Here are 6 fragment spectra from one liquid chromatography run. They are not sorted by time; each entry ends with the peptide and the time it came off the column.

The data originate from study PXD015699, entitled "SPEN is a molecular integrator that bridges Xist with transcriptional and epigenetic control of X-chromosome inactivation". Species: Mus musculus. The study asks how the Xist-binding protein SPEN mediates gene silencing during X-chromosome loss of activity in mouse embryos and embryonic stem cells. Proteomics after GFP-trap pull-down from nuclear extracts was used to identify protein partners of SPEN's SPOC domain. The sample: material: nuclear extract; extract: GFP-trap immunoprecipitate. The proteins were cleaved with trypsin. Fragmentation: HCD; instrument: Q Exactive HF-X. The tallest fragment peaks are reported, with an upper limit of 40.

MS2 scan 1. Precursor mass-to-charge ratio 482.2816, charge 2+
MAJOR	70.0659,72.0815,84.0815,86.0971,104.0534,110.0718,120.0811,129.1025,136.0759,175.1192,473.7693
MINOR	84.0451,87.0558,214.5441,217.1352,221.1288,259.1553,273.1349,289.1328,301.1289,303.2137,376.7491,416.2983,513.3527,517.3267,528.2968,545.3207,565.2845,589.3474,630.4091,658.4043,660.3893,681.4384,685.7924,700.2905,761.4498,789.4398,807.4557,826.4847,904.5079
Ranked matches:
- RFAAVIMR: 99%
Peaks accounted for:
72.0815,immonium V
86.0971,immonium L/I
104.0534,immonium M
120.0811,immonium F
175.1192,y1
289.1328,y2-NH3
473.7693,p-NH3(2+)
517.3267,a5
528.2968,b5-NH3
545.3207,b5
589.3474,y5
630.4091,a6
658.4043,b6
660.3893,y6
761.4498,a7
789.4398,b7
807.4557,y7
RT: 35.6 min

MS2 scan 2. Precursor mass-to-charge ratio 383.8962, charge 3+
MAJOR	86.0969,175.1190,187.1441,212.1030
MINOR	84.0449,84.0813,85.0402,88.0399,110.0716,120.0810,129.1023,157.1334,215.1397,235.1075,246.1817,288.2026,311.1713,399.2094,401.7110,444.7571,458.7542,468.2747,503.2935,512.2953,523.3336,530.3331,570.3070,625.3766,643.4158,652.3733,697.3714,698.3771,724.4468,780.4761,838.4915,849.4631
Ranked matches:
- TIPNVIISHR: 99%
Peaks accounted for:
86.0969,immonium L/I
110.0716,immonium H
175.1190,y1
187.1441,a2
212.1030,internal PN
215.1397,b2
311.1713,internal PNV
399.2094,y3
468.2747,y8(2+)
512.2953,y4
625.3766,y5
724.4468,y6
RT: 39.6 min

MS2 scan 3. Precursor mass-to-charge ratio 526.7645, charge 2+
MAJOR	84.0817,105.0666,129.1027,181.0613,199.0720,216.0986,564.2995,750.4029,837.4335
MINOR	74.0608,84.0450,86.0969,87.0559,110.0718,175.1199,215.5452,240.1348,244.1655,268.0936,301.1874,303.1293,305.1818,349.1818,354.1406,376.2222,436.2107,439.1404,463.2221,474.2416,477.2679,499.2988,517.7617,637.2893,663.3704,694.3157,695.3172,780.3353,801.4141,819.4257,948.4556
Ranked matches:
- SQSSVSTAGTK: 99%
Peaks accounted for:
74.0608,immonium T
84.0450,immonium Q-NH3
84.0817,immonium K-NH3
129.1027,y1-H2O
199.0720,b2-NH3
216.0986,b2
303.1293,b3
305.1818,y3
376.2222,y4
474.2416,y10-H2O(2+)
477.2679,y5
517.7617,p-H2O(2+)
564.2995,y6
663.3704,y7
750.4029,y8
819.4257,y9-H2O
837.4335,y9
948.4556,y10-NH3
RT: 16.5 min

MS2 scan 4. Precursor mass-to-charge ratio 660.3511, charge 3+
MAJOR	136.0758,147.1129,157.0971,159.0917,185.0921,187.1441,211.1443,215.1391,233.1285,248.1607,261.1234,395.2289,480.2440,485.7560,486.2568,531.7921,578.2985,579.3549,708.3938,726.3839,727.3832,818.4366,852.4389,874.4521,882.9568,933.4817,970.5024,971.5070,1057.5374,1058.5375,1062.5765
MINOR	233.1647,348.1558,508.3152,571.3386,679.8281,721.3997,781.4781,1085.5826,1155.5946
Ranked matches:
- ITELRPFNNWEALFTK: 99%
Peaks accounted for:
147.1129,y1
159.0917,immonium W
187.1441,a2
215.1391,b2
248.1607,y2
395.2289,y3
508.3152,y4
579.3549,y5
708.3938,y6
818.4366,y13(2+)
874.4521,y14-NH3(2+)
882.9568,y14(2+)
933.4817,y15(2+)
1085.5826,b9
RT: 79.6 min

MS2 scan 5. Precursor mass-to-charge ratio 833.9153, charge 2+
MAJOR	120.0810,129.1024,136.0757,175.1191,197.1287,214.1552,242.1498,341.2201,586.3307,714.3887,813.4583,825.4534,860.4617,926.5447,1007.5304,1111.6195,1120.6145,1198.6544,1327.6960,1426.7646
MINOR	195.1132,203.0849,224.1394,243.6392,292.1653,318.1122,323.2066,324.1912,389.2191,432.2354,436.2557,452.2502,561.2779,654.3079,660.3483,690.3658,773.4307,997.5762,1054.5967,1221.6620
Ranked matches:
- MADQTLFSIVEWAR: 99%
Peaks accounted for:
120.0810,immonium F
175.1191,y1
203.0849,b2
318.1122,b3
432.2354,y3
561.2779,y4
660.3483,y5
773.4307,y6
860.4617,y7
1007.5304,y8
1120.6145,y9
1221.6620,y10
RT: 93.8 min

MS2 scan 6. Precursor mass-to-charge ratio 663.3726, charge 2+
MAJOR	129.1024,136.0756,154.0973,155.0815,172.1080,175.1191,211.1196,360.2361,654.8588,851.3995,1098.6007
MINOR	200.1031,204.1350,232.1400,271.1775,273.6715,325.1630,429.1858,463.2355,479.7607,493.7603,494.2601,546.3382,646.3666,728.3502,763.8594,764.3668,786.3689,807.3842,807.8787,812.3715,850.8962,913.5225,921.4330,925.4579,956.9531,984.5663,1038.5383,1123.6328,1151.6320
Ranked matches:
- ARNANNGNLLLR: 99%
Peaks accounted for:
175.1191,y1
211.1196,b2-NH3
271.1775,y2-NH3
325.1630,b3-NH3
463.2355,b9(2+)
654.8588,p-NH3(2+)
812.3715,b8
913.5225,y8
925.4579,b9
984.5663,y9
1038.5383,b10
1098.6007,y10
1123.6328,a11
1151.6320,b11
RT: 28.3 min